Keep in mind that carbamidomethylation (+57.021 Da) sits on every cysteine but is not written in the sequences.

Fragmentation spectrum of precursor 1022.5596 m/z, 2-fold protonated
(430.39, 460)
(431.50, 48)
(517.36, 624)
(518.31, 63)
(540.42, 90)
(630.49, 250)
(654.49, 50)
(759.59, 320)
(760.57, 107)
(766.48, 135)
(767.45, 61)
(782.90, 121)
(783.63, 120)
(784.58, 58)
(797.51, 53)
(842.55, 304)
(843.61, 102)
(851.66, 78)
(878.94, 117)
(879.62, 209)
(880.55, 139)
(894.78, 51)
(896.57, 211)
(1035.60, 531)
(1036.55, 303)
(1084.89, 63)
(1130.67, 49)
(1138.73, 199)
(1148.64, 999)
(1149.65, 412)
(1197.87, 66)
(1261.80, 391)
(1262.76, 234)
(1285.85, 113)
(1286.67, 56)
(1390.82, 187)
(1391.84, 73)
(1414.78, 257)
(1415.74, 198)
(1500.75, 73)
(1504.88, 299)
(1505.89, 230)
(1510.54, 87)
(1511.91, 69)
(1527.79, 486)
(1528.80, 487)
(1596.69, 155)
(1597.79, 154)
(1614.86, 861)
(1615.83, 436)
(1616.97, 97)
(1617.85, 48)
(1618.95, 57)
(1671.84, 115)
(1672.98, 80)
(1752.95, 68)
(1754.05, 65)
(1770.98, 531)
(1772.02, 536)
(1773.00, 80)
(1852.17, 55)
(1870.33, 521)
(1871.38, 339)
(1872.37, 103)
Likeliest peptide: VVDLLNEIIEM(+15.99)EISGVVR
Probability: 0.99
Molecular formula: C89H154N22O30S; Theoretical neutral mass: 2043.0922 Da; Error: +6.1 ppm; Matched intensity: 79%; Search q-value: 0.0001; From protein: Bacterioferritin (B9G79_11270, A0A1Z3N9G4); Location: 8-25; Precursor neutral mass: 2043.105 Da; Residues whose order the peaks leave open: V1-L5, V17-R18
Peak identities: 1148.64: y10 | 1614.86: b14 | 517.36: y5 | 1772.02: b16 iso1 | 1035.60: y9 | 1770.98: b16 | 1528.80: b13 iso1 | 1527.79: b13 | 430.39: y4 | 1615.83: b14 iso1 | 1149.65: y10 iso1 | 1261.80: y11 | 759.59: y7 | 1036.55: y9 iso1 | 1504.88: y13 | 1414.78: b12 | 630.49: y6 | 1262.76: y11 iso1 | 1505.89: y13 iso1 | 896.57: b8 | 879.62: b8-NH3 | 1138.73: b10 | 1415.74: b12 iso1 | 1390.82: y12 | 880.55: b8-NH3 iso1 | 766.48: b7-NH3 | 783.63: b7 | 1671.84: b15 | 1285.85: b11 | 760.57: y7 iso1 | 540.42: b5 | 1672.98: b15 iso1 | 1391.84: y12 iso1 | 1752.95: b16-H2O | 767.45: b7-NH3 iso1 | 784.58: b7 iso1 | 1286.67: b11 iso1 | 1852.17: b17-H2O | 654.49: b6 | 1130.67: y10-H2O | 431.50: y4 iso1

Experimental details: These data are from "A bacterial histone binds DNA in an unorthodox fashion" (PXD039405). Recorded for this sample: organism: Bdellovibrio bacteriovorus; material: cells; extract: sucrose gradient top fraction (soluble cytosolic proteins); method: LTQ Orbitrap Velos, CID, 120 min stepped gradient. Protease: trypsin. The fragments were produced by CID. The fragment scans are low resolution (about ±0.5 m/z).